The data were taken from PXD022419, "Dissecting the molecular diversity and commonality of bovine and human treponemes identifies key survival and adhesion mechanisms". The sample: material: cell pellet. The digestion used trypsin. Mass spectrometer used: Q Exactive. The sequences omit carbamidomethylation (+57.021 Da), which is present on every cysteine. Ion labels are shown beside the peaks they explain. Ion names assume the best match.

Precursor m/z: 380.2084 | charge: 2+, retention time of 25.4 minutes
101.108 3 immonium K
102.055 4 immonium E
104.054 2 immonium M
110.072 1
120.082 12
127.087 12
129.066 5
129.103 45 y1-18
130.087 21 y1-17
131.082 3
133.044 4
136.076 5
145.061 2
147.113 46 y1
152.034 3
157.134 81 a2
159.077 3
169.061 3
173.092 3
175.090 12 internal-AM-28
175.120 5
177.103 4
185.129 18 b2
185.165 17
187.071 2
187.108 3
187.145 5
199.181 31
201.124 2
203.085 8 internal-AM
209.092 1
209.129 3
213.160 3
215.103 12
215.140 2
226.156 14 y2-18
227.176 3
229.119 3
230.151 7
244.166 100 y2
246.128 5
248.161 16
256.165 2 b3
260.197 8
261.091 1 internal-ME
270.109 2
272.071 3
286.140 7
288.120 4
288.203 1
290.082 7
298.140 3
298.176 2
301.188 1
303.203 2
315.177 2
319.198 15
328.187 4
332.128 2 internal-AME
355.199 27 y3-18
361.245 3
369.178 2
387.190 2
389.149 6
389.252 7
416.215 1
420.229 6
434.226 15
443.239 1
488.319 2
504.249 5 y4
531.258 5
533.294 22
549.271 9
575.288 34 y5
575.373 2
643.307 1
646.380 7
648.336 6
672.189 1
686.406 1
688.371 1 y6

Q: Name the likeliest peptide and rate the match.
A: ALAMEPK
Confidence: highly likely, 95%
Other candidates: nothing close

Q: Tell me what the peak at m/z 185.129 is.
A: m/z 185.129: b2, the first 2 residues (AL), charge 1+.

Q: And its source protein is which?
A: Amino acid ABC transporter ATP-binding protein (FUT82_03690, A0AAE6IRY5, Treponema phagedenis), residues 154 to 160 (other genes whose proteins hold it: 2).

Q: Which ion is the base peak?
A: It is y2 at m/z 244.166: the last 2 residues (PK), charge 1+.